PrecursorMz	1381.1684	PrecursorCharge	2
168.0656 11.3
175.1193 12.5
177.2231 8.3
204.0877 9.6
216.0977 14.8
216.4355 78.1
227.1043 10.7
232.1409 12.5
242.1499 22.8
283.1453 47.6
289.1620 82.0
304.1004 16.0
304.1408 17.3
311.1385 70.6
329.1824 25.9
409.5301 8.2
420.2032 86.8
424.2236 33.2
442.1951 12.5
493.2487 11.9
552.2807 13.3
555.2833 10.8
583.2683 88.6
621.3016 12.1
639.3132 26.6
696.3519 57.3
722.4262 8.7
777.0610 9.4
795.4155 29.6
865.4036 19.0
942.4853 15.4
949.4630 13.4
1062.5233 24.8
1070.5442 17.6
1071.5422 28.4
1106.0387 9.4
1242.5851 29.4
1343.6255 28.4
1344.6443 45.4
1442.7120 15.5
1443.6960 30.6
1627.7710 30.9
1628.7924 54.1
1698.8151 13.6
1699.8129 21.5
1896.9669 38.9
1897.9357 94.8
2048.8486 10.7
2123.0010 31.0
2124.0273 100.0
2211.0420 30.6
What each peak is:
m/z 175.1193: y1
m/z 232.1409: y2
m/z 289.1620: y3
m/z 420.2032: y4
m/z 583.2683: y5
m/z 696.3519: y6
m/z 795.4155: y7
m/z 942.4853: y8
m/z 1070.5442: y9
m/z 1242.5851: y11
m/z 1343.6255: y12
m/z 1442.7120: y13
m/z 1627.7710: y15
m/z 1698.8151: y16
m/z 2123.0010: y20
m/z 311.1385: b2
m/z 424.2236: b3
m/z 552.2807: b4
m/z 639.3132: b5
m/z 865.4036: b7
m/z 621.3016: b5-18
m/z 283.1453: a2
m/z 216.0977: internal QS
m/z 227.1043: internal PE
m/z 242.1499: internal LQ
m/z 329.1824: internal LQS
m/z 442.1951: internal QSPE
m/z 1699.8129: y16+i
Peptide candidates:
1) FYLQSPEPTAGQVTGDQFVLYMGGR (very strong)
Modified residues: none
Molecular formula: C125H185N31O38S
Calculated mass: 2760.3218 Da
Precursor error: +0.2 ppm
Protein: Laminin subunit alpha-5 (LAMA5, A0A3Q1MA79)
Position in protein: 2755-2779
Measured neutral mass: 2760.322 Da

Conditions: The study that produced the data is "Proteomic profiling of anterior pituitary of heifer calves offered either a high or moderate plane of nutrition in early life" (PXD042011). Sample organism: Bos taurus. Sample conditions: material: anterior pituitary; time: 21 weeks of age. Protease: trypsin. Acquisition: HCD on Q Exactive HF.